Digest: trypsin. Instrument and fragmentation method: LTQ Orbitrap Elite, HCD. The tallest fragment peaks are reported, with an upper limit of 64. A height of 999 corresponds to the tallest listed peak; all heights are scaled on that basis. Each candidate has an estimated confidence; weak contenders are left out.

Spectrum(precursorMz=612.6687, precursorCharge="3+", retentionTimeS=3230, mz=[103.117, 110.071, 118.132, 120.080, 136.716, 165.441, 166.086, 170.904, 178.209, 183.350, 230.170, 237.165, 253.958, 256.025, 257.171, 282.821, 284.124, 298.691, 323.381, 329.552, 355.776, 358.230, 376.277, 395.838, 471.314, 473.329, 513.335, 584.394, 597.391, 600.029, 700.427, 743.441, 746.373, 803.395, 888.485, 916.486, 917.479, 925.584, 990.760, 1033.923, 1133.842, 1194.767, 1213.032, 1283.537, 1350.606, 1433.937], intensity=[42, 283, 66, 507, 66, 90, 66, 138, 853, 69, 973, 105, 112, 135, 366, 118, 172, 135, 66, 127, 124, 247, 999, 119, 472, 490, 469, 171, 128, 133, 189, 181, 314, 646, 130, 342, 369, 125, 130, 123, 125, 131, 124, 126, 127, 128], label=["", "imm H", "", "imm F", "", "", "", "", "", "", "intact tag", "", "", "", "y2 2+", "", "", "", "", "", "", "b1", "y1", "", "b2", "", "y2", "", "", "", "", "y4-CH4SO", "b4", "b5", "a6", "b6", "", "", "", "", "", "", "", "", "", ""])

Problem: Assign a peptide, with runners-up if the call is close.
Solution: [TMT6plex]-QIC[Carbamidomethyl]DGILFM[Oxidation]HK[TMT6plex] (0.99)